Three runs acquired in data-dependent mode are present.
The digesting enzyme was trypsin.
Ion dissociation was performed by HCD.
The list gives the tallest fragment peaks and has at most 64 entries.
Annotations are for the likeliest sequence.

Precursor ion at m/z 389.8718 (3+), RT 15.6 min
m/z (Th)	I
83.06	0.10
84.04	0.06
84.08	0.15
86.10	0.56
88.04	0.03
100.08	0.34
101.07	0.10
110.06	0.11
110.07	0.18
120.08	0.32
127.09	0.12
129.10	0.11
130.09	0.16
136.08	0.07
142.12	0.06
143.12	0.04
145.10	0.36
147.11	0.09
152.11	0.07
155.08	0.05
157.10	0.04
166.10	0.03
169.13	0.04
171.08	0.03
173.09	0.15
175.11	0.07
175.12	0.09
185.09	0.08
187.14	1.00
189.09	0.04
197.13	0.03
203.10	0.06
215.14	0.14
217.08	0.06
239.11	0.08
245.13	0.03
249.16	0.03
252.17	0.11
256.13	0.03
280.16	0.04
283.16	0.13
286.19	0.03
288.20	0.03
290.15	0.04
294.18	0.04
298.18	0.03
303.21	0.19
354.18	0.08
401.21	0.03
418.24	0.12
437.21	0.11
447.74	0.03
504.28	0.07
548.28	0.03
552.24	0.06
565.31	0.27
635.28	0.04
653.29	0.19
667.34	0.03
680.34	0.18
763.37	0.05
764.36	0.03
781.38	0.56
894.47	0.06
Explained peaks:
ion	m/z
y1 +K	147.11
y2 +R	303.21
y2++	152.11
y3 +D	418.24
y4 +F	565.31
y4++	283.16
y5 +D	680.34
y6 +T	781.38
y7 +I	894.47
y7++	447.74
b2 +AT	173.09
y1-H2O	129.10
y1-NH3	130.09
y2-NH3	286.19
y3-NH3	401.21
y4-NH3	548.28
y6-H2O	763.37
y6-NH3	764.36
b2-H2O	155.08
b3-H2O	256.13
a2	145.10
int(TT-CO)	175.11
int(TT-H2O)	185.09
int(TI-CO)	187.14
int(TD-CO)	189.09
int(TI-H2O)	197.13
int(TT)	203.10
int(TI)	215.14
int(TD)	217.08
imm. K-NH3	84.08
imm. L/I	86.10
imm. D	88.04
imm. F	120.08
Suggested sequence: ATTITDFDRK
Confidence: secure, 99%
Modifications: none; Chemical formula: C50H82N14O18; Error: +0.4 ppm; Share of listed intensity explained: 69%; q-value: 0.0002; Precursor neutral mass: 1166.594 Da